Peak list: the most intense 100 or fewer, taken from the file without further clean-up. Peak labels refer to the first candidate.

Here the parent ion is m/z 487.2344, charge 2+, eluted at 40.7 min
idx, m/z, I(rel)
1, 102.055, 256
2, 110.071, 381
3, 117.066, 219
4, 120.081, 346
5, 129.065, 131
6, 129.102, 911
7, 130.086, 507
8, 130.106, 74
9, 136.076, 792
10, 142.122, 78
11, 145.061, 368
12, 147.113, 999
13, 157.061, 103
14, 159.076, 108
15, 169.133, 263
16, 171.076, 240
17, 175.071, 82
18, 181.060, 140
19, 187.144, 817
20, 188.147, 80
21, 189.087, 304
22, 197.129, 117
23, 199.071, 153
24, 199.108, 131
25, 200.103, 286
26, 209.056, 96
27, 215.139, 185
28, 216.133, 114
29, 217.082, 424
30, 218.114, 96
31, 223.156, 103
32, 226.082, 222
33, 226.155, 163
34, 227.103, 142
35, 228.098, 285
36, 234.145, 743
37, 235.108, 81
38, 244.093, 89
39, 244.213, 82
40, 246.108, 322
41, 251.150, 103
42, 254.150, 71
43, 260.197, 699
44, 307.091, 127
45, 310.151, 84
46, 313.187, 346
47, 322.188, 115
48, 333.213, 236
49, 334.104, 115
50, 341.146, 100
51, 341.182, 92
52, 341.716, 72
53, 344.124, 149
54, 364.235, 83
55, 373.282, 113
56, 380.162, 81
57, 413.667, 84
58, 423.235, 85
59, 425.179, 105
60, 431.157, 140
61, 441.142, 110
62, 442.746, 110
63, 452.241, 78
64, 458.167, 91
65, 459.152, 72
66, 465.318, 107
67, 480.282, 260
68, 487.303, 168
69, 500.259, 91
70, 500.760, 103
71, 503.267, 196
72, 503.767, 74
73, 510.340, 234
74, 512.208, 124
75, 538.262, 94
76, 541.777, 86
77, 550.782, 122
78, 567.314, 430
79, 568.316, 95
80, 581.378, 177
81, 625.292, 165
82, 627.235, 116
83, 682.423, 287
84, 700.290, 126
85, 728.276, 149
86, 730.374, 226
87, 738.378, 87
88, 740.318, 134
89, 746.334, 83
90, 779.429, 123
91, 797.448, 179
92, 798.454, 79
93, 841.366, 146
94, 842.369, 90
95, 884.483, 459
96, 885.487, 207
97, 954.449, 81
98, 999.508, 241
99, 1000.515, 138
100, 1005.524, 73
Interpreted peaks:
147.113 y1
234.145 y2
333.213 y3
480.282 y4
567.314 y5
730.374 y6
244.093 b2
740.318 b6
129.102 y1-18
130.086 y1-17
216.133 y2-18
226.082 b2-18
102.055 a1
120.081 immonium F
136.076 immonium Y
130.106 y1-18 13C
568.316 y5 13C
Best hit: ENYSFVSK
Confidence: very high, 99%
Alternative assignments: none found
Modified residues: none | Chemical formula: C44H64N10O15 | Intensity explained: 32% | Protein's organism: Entamoeba histolytica
Likely also present: SGTITDSDTAHIIK, 3+, precursor 486.92. Ions: b2 145.061, b3 246.108, y2 260.197, y3 373.282, y4 510.340, y5 581.378, y6 682.423, y7 797.448, y8 884.483, y9 999.508

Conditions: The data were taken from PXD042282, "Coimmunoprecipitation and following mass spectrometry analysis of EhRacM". The sample was taken from Entamoeba histolytica HM-1:IMSS. Experimental condition: strain: HM-1:IMSS; material: trophozoites; genotype: empty vector (pEhEx-HA mock); treatment: DSP crosslinking; medium: BIS medium; extract: anti-HA co-immunoprecipitation eluate. Peptides were generated by digestion with trypsin. Measured on Orbitrap Fusion Lumos.